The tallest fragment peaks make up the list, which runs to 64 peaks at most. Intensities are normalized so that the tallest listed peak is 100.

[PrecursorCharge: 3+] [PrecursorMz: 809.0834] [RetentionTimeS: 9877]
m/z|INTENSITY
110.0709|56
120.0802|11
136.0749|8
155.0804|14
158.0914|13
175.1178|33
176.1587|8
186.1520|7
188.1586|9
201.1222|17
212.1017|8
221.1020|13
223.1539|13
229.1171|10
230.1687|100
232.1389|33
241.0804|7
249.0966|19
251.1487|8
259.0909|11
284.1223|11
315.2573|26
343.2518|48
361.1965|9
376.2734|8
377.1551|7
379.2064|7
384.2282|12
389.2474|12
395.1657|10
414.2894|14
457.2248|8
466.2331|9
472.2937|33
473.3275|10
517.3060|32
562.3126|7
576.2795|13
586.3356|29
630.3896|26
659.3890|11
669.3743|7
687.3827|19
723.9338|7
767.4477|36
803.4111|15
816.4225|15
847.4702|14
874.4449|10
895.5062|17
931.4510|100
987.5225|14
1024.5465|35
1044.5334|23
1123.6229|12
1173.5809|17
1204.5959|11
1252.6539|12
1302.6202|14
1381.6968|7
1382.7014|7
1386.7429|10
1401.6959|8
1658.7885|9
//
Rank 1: (+229.16)-LENTEDIEEVEQHIQTIR (99%)
Modifications: a TMT 6/10/11-plex tag on the N-terminus | Precursor mass error: -2.1 ppm | Explained intensity: 76% | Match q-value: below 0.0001 | Neutral mass: 2424.228 Da | Order not shown by the fragments: T16-I17
Peak assignments: y1 (175.12), y3 (389.25), y4 (517.31), y5 (630.39), y6 (767.45), y6²⁺ (384.23), y7 (895.51), y8 (1024.55), y9 (1123.62), y9²⁺ (562.31), y10 (1252.65), y11 (1381.70), b1 (343.25), b2 (472.29), b3 (586.34), b4 (687.38), b5 (816.42), b6 (931.45), b7 (1044.53), b8 (1173.58), b9 (1302.62), b10 (1401.70), b12 (1658.79), y1-NH3 (158.09), b4-H2O (669.37), a1 (315.26), a4 (659.39), precursor-NH3³⁺ (803.41), int DI-CO (201.12), int HI-CO (223.15), int DI (229.12), int EE-H2O (241.08), int HI (251.15), int EE (259.09), int EQH-H2O (377.16), int QHI (379.21), int EQH (395.17), immonium H (110.07), tag ion (230.17), y11 M+1 (1382.70)

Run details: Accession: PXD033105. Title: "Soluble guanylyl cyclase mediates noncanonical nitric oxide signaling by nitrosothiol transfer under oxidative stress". Species listed for the study: Mus musculus and Rattus norvegicus. Cleaved with trypsin. Recorded on Q Exactive HF.